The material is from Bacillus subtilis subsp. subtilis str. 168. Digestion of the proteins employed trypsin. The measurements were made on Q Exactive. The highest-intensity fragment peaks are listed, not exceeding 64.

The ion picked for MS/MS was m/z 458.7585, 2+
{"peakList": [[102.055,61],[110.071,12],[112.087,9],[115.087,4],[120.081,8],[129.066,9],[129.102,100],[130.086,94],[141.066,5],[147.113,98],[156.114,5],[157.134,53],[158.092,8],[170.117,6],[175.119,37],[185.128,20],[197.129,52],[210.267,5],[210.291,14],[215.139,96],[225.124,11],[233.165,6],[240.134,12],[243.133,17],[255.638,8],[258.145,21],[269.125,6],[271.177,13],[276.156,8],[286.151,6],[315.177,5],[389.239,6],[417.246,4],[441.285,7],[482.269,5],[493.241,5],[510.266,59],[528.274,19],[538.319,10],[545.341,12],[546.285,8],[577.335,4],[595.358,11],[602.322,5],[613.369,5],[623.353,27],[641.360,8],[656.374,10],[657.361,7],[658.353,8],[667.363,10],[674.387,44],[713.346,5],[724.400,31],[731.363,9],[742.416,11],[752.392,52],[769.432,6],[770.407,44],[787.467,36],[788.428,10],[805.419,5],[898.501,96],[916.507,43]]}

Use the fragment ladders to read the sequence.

Taking the precursor at m/z 458.7585 with its charge of 2+, we get a neutral mass of 915.502 Da.

The y series goes from the C-terminus, and its starting value is water plus a proton (19.018):
y1 147.113: +128.095 = K
y2 276.156: +129.043 = E
y3 389.239: +113.083 = L/I
y4 545.341: +156.102 = R
y5 674.387: +129.046 = E
y6 787.467: +113.080 = L/I
Delta mass, final y ion to intact peptide (MH+): 129.04 = E

For the b series, read from the N-terminus and start from a proton (1.007):
b2 243.133: +242.126 = a gap that may be E + L/I, or K + N (this step gives no order)
b4 528.274: +285.141 = a gap that may be E + R, or V + W (this step gives no order)
b5 641.360: +113.086 = L/I
b6 770.407: +129.047 = E
Gap between the last b ion and the whole peptide (MH+, less water): 128.09 = K

The sequence assigned to this spectrum is ELERLEK, and its computed mass is 915.503 Da. The masses do not tell L from I, so that choice is not read from the ladders.

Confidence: probable, 90%
Other contenders: EIERLEK [unlikely, 5%]
Interpreted peaks, taking the likeliest candidate:
- a1, 102.055
- Imm-R-NH3, 112.087
- y1-H2O, 129.102
- y1-NH3, 130.086
- y1, 147.113
- a2, 215.139
- b2-H2O, 225.124
- b2, 243.133
- b4-H2O^2, 255.638
- y2-H2O, 258.145
- y2, 276.156
- int(ER), 286.151
- y3, 389.239
- b4-H2O, 510.266
- b4, 528.274
- y4, 545.341
- a5, 613.369
- b5-H2O, 623.353
- b5, 641.360
- y5-H2O, 656.374
- y5-NH3, 657.361
- y5, 674.387
- b6-H2O, 752.392
- b6, 770.407
- y6, 787.467
- precursor, 916.507